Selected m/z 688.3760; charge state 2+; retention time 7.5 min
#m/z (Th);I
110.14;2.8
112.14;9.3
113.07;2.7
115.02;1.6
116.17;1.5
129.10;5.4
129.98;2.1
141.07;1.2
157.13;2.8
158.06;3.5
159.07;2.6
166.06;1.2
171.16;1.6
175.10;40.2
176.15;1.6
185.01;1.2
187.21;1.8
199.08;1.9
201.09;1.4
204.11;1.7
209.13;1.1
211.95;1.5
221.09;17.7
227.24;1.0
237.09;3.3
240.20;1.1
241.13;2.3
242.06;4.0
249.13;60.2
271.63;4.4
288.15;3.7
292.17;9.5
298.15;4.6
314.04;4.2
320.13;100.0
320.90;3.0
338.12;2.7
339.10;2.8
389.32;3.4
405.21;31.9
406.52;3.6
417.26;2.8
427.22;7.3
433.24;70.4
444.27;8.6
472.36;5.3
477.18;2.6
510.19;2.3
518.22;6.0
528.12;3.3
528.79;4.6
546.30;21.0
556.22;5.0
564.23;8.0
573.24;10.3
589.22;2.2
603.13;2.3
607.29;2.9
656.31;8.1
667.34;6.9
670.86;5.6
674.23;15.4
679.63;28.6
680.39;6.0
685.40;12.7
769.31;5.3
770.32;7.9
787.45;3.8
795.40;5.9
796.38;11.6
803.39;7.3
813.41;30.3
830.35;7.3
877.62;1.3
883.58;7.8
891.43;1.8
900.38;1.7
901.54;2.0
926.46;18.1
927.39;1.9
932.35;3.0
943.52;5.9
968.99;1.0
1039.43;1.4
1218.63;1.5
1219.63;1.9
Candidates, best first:
#1 [-17.0265]-QHALLQEELRR: almost certain
Modified residues: cyclisation to pyroglutamate on the N-terminus; Elemental formula: C59H98N20O18; Mass error: +0.5 ppm; Matched intensity: 76%; Neutral mass: 1374.737 Da; Residues whose order the peaks leave open: L9-R10
Interpreted peaks: {"imm(H)": 110.14, "b1": 112.14, "y1-18": 157.13, "y1-17": 158.06, "y1": 175.10, "a2": 221.09, "b2": 249.13, "a3": 292.17, "b3": 320.13, "a4": 405.21, "y3-17": 427.22, "b4": 433.24, "y3": 444.27, "y7^2": 472.36, "y8^2": 528.79, "b5": 546.30, "y4-17": 556.22, "y9^2": 564.23, "y4": 573.24, "b6-18": 656.31, "b6": 674.23, "precursor-18^2": 679.63, "y5-17": 685.40, "b7": 803.39, "y6-17": 813.41, "y6": 830.35, "y7-17": 926.46, "y7-17 isotope": 927.39, "b8": 932.35, "y7": 943.52}

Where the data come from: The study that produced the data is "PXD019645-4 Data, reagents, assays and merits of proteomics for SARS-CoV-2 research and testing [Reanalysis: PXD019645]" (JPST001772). Cleavage enzyme: trypsin. Which instrument? Orbitrap Fusion Lumos. Low-resolution MS/MS; allow 0.5 m/z on fragment masses.